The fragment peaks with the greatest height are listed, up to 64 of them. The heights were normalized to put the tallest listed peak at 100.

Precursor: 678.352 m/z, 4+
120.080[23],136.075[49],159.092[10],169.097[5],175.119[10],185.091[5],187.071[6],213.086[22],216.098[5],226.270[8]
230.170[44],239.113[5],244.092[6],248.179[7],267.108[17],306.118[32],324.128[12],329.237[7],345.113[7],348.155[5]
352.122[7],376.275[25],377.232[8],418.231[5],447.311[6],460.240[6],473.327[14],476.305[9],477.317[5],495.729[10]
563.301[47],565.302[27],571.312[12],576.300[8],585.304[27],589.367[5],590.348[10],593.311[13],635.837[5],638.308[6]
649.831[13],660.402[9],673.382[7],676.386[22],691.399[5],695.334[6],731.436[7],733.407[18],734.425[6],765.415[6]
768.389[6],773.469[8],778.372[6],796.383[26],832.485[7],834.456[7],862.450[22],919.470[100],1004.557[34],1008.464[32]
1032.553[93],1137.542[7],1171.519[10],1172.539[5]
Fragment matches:
ion	m/z
y1	175.119
y5	589.367
y6	660.402
y7	731.436
y8	832.485
y14++	673.382
b2	418.231
b3	565.302
b5	765.415
b8	1137.542
immonium F	120.080
tag ion	230.170
Leading candidate: (tmt)-GMFLSQEDVEAVSANATAATTVLR
Reliability: probable
Could also be: none found
PTMs: a TMT 6/10/11-plex tag on the N-terminus | Calculated monoisotopic mass: 2709.3846 Da | Matched intensity: 16% | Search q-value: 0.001 | Organism: Homo sapiens | Precursor neutral mass: 2709.379 Da | Residues whose order the peaks leave open: G1-M2, L4-S5, Q6-D8, V9-E10, A11-A16, T20-L23

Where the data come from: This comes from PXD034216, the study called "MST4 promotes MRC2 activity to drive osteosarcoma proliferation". Sample source (organism): Homo sapiens. Protease: trypsin. For these measurements the instrument was Orbitrap Fusion and fragmentation was done by HCD.